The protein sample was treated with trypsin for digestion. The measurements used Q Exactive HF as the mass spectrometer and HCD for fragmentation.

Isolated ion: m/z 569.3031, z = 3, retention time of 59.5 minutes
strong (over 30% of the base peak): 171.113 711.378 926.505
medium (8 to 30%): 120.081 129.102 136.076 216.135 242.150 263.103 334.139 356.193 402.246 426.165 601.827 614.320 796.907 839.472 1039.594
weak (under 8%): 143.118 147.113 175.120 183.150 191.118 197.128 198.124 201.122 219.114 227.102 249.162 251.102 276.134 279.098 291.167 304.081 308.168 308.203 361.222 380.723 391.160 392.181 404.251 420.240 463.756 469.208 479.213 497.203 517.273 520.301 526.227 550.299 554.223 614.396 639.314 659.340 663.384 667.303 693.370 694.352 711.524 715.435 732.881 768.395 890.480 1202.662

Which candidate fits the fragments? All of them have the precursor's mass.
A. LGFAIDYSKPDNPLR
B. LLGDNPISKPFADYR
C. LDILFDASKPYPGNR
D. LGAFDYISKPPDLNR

(D)

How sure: very strong, 99%
Fragment assignments: 175.12: y1; 402.25: y3; 517.27: y4; 614.32: y5; 711.38: y6; 356.19: y6(2+); 839.47: y7; 420.24: y7(2+); 926.51: y8; 463.76: y8(2+); 1039.59: y9; 520.30: y9(2+); 1202.66: y10; 601.83: y10(2+); 659.34: y11(2+); 732.88: y12(2+); 768.40: y13(2+); 796.91: y14(2+); 171.11: b2; 242.15: b3; 667.30: b6; 693.37: y6-18; 694.35: y6-17; 143.12: a2; 639.31: a6; 191.12: AF-28 internal; 198.12: SK-18 internal; 201.12: IS internal; 216.14: SK internal; 219.11: AF internal; 251.10: DY-28 internal; 263.10: FD internal; 276.13: GAF internal; 279.10: DY internal; 334.14: AFD internal; 391.16: GAFD internal; 392.18: DYI internal; 426.17: FDY internal; 479.21: DYIS internal; 497.20: AFDY internal; 120.08: immonium F; 136.08: immonium Y